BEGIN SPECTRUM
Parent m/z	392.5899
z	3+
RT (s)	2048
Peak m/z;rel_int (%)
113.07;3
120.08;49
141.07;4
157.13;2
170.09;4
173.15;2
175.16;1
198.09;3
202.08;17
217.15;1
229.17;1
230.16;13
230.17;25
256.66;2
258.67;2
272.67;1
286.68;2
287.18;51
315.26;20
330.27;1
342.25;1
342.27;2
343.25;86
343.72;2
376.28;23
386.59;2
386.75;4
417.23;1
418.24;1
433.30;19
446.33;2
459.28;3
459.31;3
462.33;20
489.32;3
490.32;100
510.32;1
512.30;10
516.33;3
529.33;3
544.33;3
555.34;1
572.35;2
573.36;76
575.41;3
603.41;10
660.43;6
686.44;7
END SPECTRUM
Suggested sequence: [TMT6plex]-LFLGT[Dehydrated]GK[TMT6plex], fairly confident
Modified residues: a TMT 6/10/11-plex tag on the N-terminus, dehydration on T5 and a TMT 6/10/11-plex tag on K7
Chemical formula: C51[13C]8H96N10[15N]2O12
Explained intensity: 85%
Bonds covered: 6 of 6
Precursor neutral mass: 1174.748 Da
Order not fixed by the main ion series: none
Annotated peaks: 113.07 is int GT[Dehydrated]-CO | 120.08 is immonium F | 141.07 is int GT[Dehydrated] | 198.09 is int GT[Dehydrated]G | 217.15 is y2++ | 230.17 is whole tag | 258.67 is y3++ | 287.18 is y4++ | 315.26 is a1 | 343.25 is b1 | 343.72 is y5++ | 376.28 is y1 | 386.59 is p-H2O+++ | 433.30 is y2 | 462.33 is a2 | 490.32 is b2 | 516.33 is y3 | 555.34 is y4-H2O | 573.36 is y4 | 575.41 is a3 | 603.41 is b3 | 660.43 is b4 | 686.44 is y5

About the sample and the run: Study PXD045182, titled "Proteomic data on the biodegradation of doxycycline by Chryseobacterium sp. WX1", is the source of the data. The sample comes from Chryseobacterium sp. P567. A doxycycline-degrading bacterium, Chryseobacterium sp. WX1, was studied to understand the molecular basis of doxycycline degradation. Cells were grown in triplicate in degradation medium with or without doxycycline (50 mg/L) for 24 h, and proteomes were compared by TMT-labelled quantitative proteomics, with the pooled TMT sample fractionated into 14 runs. The protein sample was treated with trypsin for digestion. Instrument: Orbitrap Exploris 480, HCD.